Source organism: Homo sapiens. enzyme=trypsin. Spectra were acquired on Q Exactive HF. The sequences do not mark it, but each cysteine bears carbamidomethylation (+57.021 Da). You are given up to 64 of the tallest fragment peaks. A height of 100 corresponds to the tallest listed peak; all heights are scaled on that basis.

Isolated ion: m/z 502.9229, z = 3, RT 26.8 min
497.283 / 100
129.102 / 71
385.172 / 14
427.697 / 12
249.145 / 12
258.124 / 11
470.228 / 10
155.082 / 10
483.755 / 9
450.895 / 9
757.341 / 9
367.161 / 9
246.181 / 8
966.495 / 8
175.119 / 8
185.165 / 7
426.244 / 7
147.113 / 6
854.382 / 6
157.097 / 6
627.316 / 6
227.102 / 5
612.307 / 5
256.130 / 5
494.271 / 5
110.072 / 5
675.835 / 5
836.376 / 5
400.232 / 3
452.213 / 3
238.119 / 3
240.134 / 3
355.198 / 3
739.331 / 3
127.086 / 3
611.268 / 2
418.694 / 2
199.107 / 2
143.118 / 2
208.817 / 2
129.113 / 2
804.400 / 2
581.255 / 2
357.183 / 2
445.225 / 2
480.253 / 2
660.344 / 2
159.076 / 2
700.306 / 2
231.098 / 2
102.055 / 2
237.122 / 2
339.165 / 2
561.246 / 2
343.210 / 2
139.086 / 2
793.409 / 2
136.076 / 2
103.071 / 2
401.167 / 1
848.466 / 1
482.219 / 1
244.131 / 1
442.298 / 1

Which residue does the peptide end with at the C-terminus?
Alanine (A)

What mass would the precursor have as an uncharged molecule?
1505.747 Da [(m/z − 1.00728) × 3].

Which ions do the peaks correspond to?
102.055 (imm(E)), 127.086 (int. PG-CO), 129.102 (a_2), 129.113 (imm(R)), 139.086 (b_2-H2O), 155.082 (int. PG), 157.097 (b_2), 159.076 (int. GT), 199.107 (int. EP-CO), 227.102 (int. EP), 231.098 (int. TE), 238.119 (int. PGT-H2O), 244.131 (int. KD), 249.145 (y_5++), 256.130 (int. PGT), 343.210 (y_3), 355.198 (int. PEK), 367.161 (int. DPGP), 385.172 (int. PGTE), 400.232 (y_4), 450.895 (y_13+++), 470.228 (int. PEKD), 480.253 (y_5-NH3), 483.755 (y_9++), 497.283 (y_5), 611.268 (int. PGTEPE), 612.307 (y_6), 627.316 (y_12++), 675.835 (y_13++), 966.495 (y_9)

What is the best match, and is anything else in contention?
{"GVPGTEPEKDPGPRA": 0.99}